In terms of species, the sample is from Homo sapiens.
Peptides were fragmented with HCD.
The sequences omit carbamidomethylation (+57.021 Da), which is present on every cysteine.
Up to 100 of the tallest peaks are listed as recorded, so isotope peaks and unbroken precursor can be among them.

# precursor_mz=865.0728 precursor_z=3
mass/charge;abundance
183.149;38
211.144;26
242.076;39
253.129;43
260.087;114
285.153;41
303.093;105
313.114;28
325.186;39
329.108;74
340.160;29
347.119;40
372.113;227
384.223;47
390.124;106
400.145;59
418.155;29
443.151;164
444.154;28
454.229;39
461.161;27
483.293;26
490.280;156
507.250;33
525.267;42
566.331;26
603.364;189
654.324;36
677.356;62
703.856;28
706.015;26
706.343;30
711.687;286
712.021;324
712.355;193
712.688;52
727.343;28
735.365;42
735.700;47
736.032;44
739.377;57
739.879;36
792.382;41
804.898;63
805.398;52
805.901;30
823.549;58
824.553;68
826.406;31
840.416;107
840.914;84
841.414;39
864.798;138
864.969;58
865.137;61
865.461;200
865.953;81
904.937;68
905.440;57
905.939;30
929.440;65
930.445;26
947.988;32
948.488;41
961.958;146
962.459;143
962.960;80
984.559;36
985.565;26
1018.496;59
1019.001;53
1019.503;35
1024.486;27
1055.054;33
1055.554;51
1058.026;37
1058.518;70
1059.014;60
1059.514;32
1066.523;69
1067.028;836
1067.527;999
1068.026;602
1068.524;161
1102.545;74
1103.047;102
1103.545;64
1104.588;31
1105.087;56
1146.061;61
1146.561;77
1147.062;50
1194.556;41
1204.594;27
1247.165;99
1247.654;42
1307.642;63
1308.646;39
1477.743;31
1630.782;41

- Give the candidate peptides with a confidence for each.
  (carb)-SGDSAPLNEAMAVLQHHDAVSGTSR
How sure: 99%

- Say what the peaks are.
  507.25 (y5); 677.36 (y7); 792.38 (y8); 929.44 (y9); 1194.56 (y11); 1307.64 (y12); 654.32 (y12++); 703.86 (y13++); 1477.74 (y14); 739.38 (y14++); 804.90 (y15++); 840.42 (y16++); 904.94 (y17++); 961.96 (y18++); 1018.50 (y19++); 1067.03 (y20++); 1102.55 (y21++); 1146.06 (y22++); 303.09 (b3); 390.12 (b4); 461.16 (b5); 1058.03 (y20-H2O++); 1058.52 (y20-NH3++); 372.11 (b4-H2O); 443.15 (b5-H2O); 183.15 (int PL-CO); 211.14 (int PL); 242.08 (int GDS-H2O); 260.09 (int GDS); 325.19 (int PLN); 454.23 (int PLNE); 525.27 (int PLNEA); 444.15 (b5-H2O 13C); 739.88 (y14++ 13C); 805.40 (y15++ 13C); 805.90 (y15++ 13C2); 840.91 (y16++ 13C); 841.41 (y16++ 13C2); 905.44 (y17++ 13C); 905.94 (y17++ 13C2); 930.45 (y9 13C); 962.46 (y18++ 13C); 962.96 (y18++ 13C2); 1019.00 (y19++ 13C); 1019.50 (y19++ 13C2); 1059.01 (y20-NH3++ 13C); 1059.51 (y20-NH3++ 13C2); 1067.53 (y20++ 13C); 1068.03 (y20++ 13C2); 1068.52 (y20++ 13C3); 1103.05 (y21++ 13C); 1103.55 (y21++ 13C2); 1146.56 (y22++ 13C); 1147.06 (y22++ 13C2); 1308.65 (y12 13C)

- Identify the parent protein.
  Lysosomal alpha-mannosidase (MAN2B1, O00754), residues 430 to 454.

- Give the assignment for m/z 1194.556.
  You are looking at y11 at m/z 1194.556, which corresponds to the last 11 residues (QHHDAVSGTSR), charge 1+.